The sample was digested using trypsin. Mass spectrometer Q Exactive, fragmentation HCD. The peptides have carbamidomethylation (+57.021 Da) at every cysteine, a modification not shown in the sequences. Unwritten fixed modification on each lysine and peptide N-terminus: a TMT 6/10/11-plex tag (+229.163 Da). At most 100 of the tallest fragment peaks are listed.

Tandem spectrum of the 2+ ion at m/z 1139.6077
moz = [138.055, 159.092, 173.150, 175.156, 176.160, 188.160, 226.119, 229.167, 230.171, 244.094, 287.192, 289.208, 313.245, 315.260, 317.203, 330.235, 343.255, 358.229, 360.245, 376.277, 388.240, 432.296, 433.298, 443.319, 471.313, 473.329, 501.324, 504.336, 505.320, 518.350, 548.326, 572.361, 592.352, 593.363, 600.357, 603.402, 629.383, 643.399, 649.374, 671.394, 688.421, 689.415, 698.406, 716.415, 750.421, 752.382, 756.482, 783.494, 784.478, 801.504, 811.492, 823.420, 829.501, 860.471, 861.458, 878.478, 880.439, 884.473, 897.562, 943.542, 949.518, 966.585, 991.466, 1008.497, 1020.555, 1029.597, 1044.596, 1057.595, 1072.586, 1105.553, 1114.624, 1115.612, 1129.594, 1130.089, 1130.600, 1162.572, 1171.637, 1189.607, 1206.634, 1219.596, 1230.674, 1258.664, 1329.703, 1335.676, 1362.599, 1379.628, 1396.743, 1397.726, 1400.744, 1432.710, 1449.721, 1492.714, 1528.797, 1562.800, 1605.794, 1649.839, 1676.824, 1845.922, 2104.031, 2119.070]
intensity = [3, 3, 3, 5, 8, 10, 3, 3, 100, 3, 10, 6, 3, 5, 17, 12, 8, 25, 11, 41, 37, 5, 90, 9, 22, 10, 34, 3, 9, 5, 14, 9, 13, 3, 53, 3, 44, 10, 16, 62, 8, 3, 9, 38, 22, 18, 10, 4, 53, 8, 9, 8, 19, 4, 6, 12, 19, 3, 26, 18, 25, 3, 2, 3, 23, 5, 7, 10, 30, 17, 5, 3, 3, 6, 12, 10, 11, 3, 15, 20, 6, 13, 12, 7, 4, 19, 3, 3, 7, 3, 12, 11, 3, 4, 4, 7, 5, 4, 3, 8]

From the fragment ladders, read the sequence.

The precursor ion (m/z 1139.6077, charge 2+) has a neutral mass of 2277.201 Da.

y series, C-terminal end first, starting from the mass of water plus a proton (19.018):
y1 376.277: +357.259 = K(+229.16)
y2 433.298: +57.021 = G
y3 548.326: +115.028 = D
y4 649.374: +101.048 = T
y5 750.421: +101.047 = T
y6 878.478: +128.057 = Q
y7 949.518: +71.040 = A
y8 1020.555: +71.037 = A
y9 1206.634: +186.079 = W
y10 1335.676: +129.042 = E
y11 1449.721: +114.045 = N
y12 1562.800: +113.079 = L/I
y13 1649.839: +87.039 = S
Beyond the last y ion, up to the whole peptide (MH+): 628.37 = an unassigned stretch

b ladder (N-terminus first), start = proton (1.007):
b1 317.203: +316.196 = S with the terminal +229.16
b2 388.240: +71.037 = A
b3 501.324: +113.084 = L/I
b4 629.383: +128.059 = Q
b5 716.415: +87.032 = S
b6 829.501: +113.086 = L/I
b7 943.542: +114.041 = N
b8 1072.586: +129.044 = E
b9 1258.664: +186.078 = W
b10 1329.703: +71.039 = A
b11 1400.744: +71.041 = A
b12 1528.797: +128.053 = Q
b? 1845.922: +317.125 = possibly M + W (order not shown)
From the final b ion to the full peptide (MH+, water subtracted): 414.28 = possibly G + K(+229.16) (order not shown)

The matching sequence is SALQSINEWAAQTTDGK, which has a calculated mass of 2277.201 Da. These steps cannot tell L from I.

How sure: 99%
Peaks accounted for: 230.171: cleaved tag, 433.298: y2, 629.383: b4, 376.277: y1, 716.415: b5, 388.240: b2, 501.324: b3, 1072.586: b8, 949.518: y7, 1020.555: y8, 750.421: y5, 880.439: y14-H2O(2+), 829.501: b6, 943.542: b7, 317.203: b1, 649.374: y4, 1206.634: y9, 548.326: y3, 1258.664: b9, 878.478: y6, 1449.721: y11, 1329.703: b10, 1130.600: precursor-H2O(2+), 360.245: a2, 473.329: a3, 811.492: b6-H2O, 698.406: b5-H2O, 801.504: a6, 688.421: a5, 1400.744: b11, 1044.596: a8, 1649.839: y13, 1335.676: y10, 861.458: y6-NH3, 289.208: a1, 1230.674: a9, 1845.922: b15, 1562.800: y12, 860.471: y6-H2O, 1528.797: b12, 159.092: imm W, 244.094: int NE, 1189.607: y9-NH3